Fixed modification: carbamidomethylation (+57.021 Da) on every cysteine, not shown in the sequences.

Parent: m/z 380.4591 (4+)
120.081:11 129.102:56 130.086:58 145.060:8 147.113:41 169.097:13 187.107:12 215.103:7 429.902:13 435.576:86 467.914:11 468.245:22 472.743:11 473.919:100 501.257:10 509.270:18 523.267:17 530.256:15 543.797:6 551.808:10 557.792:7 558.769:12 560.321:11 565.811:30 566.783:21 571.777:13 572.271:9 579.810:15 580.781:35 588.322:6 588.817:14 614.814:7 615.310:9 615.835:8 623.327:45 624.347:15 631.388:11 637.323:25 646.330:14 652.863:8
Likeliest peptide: VDGQRFGQNRTIK (99%)
Formula: C64H107N23O20; Calculated monoisotopic mass: 1517.8063 Da; Share of listed intensity explained: 52%; Bonds covered: 6 of 12; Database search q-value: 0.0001; Precursor neutral mass: 1517.807 Da; Residues the ladder does not order: R5-Q8, N9-I12
Peak identities:
120.081,immonium F
129.102,y1-18
130.086,y1-17
147.113,y1
187.107,a2
215.103,b2
435.576,y11^3
473.919,y12^3
551.808,y9-17^2
560.321,y9^2
615.835,y10-17^2
624.347,y10^2
631.388,y5
652.863,y11^2

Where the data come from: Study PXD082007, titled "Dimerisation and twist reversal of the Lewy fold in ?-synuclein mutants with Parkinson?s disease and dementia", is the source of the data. The specimen is from Homo sapiens. Sample details: material: brain; extract: sarkosyl-insoluble fraction; clinical group: Parkinson's disease; method: label-free LC-MS/MS, Q Exactive Plus. The protease used was trypsin. The data were collected using HCD fragmentation.